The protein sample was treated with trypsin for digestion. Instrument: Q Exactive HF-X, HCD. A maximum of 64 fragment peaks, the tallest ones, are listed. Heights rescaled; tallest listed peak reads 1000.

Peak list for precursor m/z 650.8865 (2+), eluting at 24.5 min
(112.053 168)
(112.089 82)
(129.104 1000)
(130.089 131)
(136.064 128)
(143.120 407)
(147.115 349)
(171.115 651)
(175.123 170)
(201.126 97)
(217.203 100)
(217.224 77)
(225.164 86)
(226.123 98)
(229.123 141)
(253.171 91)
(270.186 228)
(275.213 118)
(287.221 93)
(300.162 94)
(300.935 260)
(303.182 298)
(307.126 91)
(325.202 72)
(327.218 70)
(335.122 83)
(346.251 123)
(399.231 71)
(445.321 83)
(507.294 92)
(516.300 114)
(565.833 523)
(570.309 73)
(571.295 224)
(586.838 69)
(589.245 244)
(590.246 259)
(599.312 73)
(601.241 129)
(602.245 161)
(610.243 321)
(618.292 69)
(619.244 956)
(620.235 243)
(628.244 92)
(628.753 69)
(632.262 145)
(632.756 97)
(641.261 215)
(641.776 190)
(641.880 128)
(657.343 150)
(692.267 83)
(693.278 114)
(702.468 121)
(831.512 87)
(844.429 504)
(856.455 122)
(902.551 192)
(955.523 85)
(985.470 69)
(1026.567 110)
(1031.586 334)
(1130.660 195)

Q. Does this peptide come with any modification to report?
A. None.

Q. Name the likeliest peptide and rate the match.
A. AVVEAEKEVAKK
Reliability: secure, 99%

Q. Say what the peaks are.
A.
y1-H2O	129.104
b2	171.115
y10(2+)	565.833
a2	143.120
y1	147.115
y9	1031.586
b3	270.186
y10	1130.660
y8	902.551
y1-NH3	130.089
parent-H2O(2+)	641.880
y3	346.251
b8	856.455
y6	702.468
y2	275.213
y9(2+)	516.300
b10	1026.567
int(VEA)	300.162
y9-H2O(2+)	507.294
y7	831.512
b9	955.523
y4	445.321
b6	599.312
b4	399.231

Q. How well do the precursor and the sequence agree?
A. m/z (calc) = 650.8772; error = +14.3 ppm.

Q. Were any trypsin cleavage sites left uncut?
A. After K7 and K11; 2 in total.